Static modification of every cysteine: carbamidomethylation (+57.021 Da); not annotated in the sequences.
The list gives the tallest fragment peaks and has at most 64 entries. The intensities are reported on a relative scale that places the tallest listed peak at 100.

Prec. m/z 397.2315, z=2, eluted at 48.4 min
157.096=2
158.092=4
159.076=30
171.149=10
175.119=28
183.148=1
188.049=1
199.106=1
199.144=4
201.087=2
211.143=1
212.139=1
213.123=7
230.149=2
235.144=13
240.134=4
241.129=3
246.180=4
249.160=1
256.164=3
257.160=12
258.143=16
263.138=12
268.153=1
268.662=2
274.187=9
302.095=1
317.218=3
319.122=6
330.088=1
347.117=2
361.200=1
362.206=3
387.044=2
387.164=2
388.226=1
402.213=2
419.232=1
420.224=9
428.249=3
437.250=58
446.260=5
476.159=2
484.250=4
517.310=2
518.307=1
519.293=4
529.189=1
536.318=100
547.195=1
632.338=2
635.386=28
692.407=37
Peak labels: y1 = 175.12; y2 = 274.19; y3 = 437.25; y4 = 536.32; y4++ = 268.66; y5 = 635.39; y6 = 692.41; b2 = 159.08; b3 = 258.14; y1-NH3 = 158.09; y2-NH3 = 257.16; y3-NH3 = 420.22; y4-H2O = 518.31; y4-NH3 = 519.29; b3-H2O = 240.13; a3 = 230.15; p-H2O++ = 388.23; int. GV = 157.10; int. VV-CO = 171.15; int. VV = 199.14; int. VY-CO = 235.14; int. GVV = 256.16; int. VY = 263.14; int. VVY = 362.21
Match: TGVVYVR 0.99
Modifications: none
Formula: C36H60N10O10
Monoisotopic mass: 792.4494 Da
Precursor error: -1.2 ppm
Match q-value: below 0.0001
Protein match: Uncharacterized protein (SPO0355, Q5LXD5)
Residues: 121-127
Neutral mass: 792.448 Da
Order not shown by the fragments: none

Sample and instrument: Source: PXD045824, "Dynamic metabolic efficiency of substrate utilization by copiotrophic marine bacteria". Species in the dataset: Alteromonas macleodii and Ruegeria pomeroyi DSS-3. Sample details: strain: DSS-3; material: cells; medium: acetate. The peptides come from proteins digested with trypsin. Run on Orbitrap Fusion.